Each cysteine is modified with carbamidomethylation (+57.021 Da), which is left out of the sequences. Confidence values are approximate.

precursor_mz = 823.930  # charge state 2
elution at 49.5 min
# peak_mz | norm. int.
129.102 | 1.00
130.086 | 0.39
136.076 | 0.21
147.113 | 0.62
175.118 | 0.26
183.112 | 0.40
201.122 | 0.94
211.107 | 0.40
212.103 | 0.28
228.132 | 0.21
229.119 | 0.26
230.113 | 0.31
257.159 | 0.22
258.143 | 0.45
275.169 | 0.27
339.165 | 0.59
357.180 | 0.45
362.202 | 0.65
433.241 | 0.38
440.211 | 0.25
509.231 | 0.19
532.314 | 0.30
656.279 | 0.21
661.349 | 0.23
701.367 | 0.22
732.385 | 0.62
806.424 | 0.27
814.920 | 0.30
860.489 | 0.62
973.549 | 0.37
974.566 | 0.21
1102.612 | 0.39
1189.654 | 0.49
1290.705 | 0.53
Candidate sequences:
- EVQTSELKAEVASQK	very strong
PTMs: none
Elemental formula: C69H119N19O27
Theoretical neutral mass: 1645.8523 Da
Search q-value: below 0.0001
Protein match: Erythrocyte membrane protein band 4.1-like 2 (Epb41l2, A0A0G2K162)
Location: 191-205
Neutral mass: 1645.845 Da
Stretches of unproven order: E1-V2
Assigned peaks: y(1) +K at 147.113; y(2) +Q at 275.169; y(3) +S at 362.202; y(4) +A at 433.241; y(5) +V at 532.314; y(6) +E at 661.349; y(7) +A at 732.385; y(8) +K at 860.489; y(9) +L at 973.549; y(10) +E at 1102.612; y(11) +S at 1189.654; y(12) +T at 1290.705; b(2) +EV at 229.119; b(3) +Q at 357.180; y(1)-H2O at 129.102; y(1)-NH3 at 130.086; y(2)-NH3 at 258.143; y(13)-NH3^2+ at 701.367; b(2)-H2O at 211.107; b(3)-H2O at 339.165; b(4)-H2O at 440.211; b(6)-H2O at 656.279; a(2) at 201.122; precursor-H2O^2+ at 814.920; internal-QT-H2O at 212.103; internal-QT at 230.113

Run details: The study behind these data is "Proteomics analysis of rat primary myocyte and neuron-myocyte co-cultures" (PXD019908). The biological material was derived from Rattus norvegicus. The study asks how sympathetic neurons affect cardiomyocyte network dynamics and conduction, using neonatal rat cardiomyocyte monocultures and sympathetic stellate neuron–cardiomyocyte co-cultures. Label-free proteomics compared co-cultures with myocyte monocultures. Only the co-culture runs are in this set. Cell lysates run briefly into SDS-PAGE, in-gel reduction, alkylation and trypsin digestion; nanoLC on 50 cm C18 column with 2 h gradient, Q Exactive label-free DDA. The protease here was trypsin. The experiment used Q Exactive as its mass spectrometer.